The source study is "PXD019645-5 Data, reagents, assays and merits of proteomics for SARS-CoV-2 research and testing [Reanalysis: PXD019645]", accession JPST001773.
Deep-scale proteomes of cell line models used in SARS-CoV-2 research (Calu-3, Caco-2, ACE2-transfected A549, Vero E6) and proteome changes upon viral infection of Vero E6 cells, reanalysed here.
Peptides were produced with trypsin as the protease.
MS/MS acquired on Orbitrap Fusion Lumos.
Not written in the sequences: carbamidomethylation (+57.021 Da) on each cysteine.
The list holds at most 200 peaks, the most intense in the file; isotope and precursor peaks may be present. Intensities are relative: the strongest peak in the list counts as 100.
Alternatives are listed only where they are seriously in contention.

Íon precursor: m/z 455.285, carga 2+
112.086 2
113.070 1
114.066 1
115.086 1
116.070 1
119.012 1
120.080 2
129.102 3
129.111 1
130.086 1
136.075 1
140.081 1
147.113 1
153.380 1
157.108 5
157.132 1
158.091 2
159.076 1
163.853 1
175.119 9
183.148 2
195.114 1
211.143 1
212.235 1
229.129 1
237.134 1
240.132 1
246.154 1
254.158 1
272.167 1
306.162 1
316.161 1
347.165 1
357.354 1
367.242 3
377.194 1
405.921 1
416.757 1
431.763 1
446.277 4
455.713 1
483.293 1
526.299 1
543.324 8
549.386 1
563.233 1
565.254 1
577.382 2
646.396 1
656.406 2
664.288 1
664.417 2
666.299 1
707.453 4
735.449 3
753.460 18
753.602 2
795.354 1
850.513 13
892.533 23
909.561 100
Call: RPLISPAR (0.95); or RPLIPSAR (0.05)
PTMs: none; Molecular formula: C40H72N14O10; Calculated mass: 908.5556 Da; Explained intensity: 70%; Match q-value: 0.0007; Precursor neutral mass: 908.555 Da; Residues whose order the peaks leave open: I4-P6
Peaks accounted for, taking the likeliest candidate: p (909.561), y7 (753.460), y1 (175.119), y5 (543.324), y1-H2O (157.108), p-H2O 2+ (446.277), a7 (707.453), b7 (735.449), b3 (367.242), imm(R-NH3) (112.086), y6 (656.406), y1-NH3 (158.091), b6 (664.417), y5-NH3 (526.299), b2-NH3 (237.134), b6-H2O (646.396), y2-NH3 (229.129), y5 2+ (272.167), y2 (246.154), b2 (254.158), a1 (129.111)